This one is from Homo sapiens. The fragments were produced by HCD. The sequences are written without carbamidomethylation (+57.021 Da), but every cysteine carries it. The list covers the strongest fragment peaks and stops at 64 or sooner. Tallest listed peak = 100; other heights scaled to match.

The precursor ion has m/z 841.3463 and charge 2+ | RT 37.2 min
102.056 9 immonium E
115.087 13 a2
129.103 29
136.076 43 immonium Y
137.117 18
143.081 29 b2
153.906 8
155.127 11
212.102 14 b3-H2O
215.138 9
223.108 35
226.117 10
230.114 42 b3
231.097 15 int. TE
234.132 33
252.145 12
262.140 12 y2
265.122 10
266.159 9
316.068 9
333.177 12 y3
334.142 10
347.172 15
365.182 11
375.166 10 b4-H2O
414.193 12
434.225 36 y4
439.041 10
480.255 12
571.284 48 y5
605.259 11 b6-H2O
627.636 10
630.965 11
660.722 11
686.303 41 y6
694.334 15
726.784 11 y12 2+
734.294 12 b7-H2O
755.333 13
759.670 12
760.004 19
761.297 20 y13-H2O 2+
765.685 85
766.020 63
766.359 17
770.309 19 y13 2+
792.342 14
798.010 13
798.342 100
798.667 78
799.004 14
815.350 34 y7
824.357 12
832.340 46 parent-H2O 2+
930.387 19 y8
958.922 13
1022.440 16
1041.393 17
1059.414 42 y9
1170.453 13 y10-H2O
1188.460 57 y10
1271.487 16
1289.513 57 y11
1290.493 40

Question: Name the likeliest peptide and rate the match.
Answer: AASYTEEDEN(deam)HTAKD
How sure: almost certain, 99%

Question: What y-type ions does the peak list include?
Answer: y2, y3, y4, y5, y6, y7, y8, y9, y10, y11, y12 and y13.

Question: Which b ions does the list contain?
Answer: b2 and b3.